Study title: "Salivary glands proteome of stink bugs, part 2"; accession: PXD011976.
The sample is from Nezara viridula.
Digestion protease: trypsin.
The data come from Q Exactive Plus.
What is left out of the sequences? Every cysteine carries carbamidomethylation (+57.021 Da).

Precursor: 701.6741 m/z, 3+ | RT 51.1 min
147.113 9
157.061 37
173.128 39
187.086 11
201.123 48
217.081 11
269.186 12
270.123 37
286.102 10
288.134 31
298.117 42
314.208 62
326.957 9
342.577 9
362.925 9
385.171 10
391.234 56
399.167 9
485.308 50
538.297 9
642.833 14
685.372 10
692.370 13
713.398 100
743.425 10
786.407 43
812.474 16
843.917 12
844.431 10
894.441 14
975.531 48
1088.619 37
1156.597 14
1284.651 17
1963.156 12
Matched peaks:
y1 +K 147.113
y3 +PF 391.234
y4 +F 538.297
y5 +F 685.372
y9 1156.597
y10 +Q 1284.651
y10(2+) 642.833
y11(2+) +V 692.370
y13(2+) +ST 786.407
y14(2+) +D 843.917
y15(2+) +T 894.441
b2-18 298.117
b3-18 399.167
a2 288.134
Assignment: EWTDSTVQDDIKFFPFK
Match probability: 99%
Elemental formula: C99H139N21O30 | Precursor error: +0.4 ppm | Backbone bonds with an ion: 10 of 16 | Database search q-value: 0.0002 | Observed mass: 2102.000 Da
Probable co-eluting peptide: SIIIYVPMPQLK/2 at m/z 701.41, with b2 201.123, b3 314.208, y4 485.308, y6 713.398, y8 975.531, y9 1088.619